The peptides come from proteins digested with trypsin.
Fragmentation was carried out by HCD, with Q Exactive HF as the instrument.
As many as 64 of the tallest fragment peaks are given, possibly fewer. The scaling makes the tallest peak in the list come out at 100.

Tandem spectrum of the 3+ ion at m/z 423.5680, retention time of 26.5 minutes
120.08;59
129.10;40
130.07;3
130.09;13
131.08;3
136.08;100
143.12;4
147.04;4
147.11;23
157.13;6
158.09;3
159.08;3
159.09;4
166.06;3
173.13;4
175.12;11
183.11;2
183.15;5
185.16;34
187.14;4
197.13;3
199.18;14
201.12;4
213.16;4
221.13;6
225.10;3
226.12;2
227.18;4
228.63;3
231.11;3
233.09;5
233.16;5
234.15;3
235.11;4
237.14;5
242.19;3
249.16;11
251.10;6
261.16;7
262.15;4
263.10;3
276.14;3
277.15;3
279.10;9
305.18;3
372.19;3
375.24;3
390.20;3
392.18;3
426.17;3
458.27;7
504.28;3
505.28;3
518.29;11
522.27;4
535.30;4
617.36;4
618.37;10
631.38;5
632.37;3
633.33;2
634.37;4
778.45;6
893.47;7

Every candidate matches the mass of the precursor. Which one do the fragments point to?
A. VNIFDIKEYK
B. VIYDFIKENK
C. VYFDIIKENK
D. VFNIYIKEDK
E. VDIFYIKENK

VIYDFIKENK, candidate B. Matched b and y ions by option: 1 for A, 9 for B, 6 for C, 3 for D and 6 for E.

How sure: 0.99
Labelled peaks: 147.11 is y1, 261.16 is y2, 131.08 is y2^2, 390.20 is y3, 518.29 is y4, 631.38 is y5, 778.45 is y6, 893.47 is y7, 213.16 is b2, 129.10 is y1-H2O, 130.09 is y1-NH3, 372.19 is y3-H2O, 185.16 is a2, 235.11 is DF-CO internal, 242.19 is IK internal, 249.16 is IY-CO internal, 251.10 is YD-CO internal, 263.10 is DF internal, 277.15 is IY internal, 279.10 is YD internal, 392.18 is IYD internal, 426.17 is YDF internal, 120.08 is immonium F, 136.08 is immonium Y